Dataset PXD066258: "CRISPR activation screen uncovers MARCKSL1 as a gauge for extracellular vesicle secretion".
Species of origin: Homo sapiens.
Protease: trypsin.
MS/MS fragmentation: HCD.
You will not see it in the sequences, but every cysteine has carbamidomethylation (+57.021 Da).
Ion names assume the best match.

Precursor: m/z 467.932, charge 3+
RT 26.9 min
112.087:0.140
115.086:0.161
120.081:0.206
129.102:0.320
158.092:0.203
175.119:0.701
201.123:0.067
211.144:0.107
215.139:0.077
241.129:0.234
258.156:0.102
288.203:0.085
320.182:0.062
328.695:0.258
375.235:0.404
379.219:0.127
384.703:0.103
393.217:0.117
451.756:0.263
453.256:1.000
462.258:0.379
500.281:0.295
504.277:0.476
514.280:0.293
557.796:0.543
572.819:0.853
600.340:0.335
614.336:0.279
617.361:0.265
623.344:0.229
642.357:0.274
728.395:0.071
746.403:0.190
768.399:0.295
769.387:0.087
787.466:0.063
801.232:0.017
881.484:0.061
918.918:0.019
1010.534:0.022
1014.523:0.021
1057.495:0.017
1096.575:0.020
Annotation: [(112.087, "imm R-NH3"), (158.092, "y1-NH3"), (175.119, "y1"), (201.123, "int. SL"), (241.129, "b2-NH3"), (258.156, "b2"), (288.203, "y2"), (320.182, "b5-NH3^2+"), (328.695, "b5^2+"), (375.235, "y3"), (384.703, "b6-NH3^2+"), (393.217, "b6^2+"), (451.756, "y7^2+"), (462.258, "parent-NH3^3+"), (500.281, "b4"), (504.277, "y4"), (514.280, "b8^2+"), (557.796, "b9^2+"), (572.819, "y9^2+"), (600.340, "y5-NH3"), (614.336, "b10^2+"), (617.361, "y5"), (642.357, "y10-NH3^2+"), (728.395, "y6-H2O"), (746.403, "y6"), (768.399, "b6-NH3"), (881.484, "b7-NH3"), (1010.534, "b8-NH3"), (1014.523, "y8-NH3"), (1096.575, "b9-H2O")]
Top hit: TRLERELESLR (prob. 0.99)
Chemical formula: C58H104N20O20 | Calculated monoisotopic mass: 1400.7736 Da | Matched intensity: 75% | Backbone bonds with an ion: 8 of 10 | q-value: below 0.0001 | Source protein: Angiomotin (AMOT, Q4VCS5) | Residues: 629-639 | Species: Homo sapiens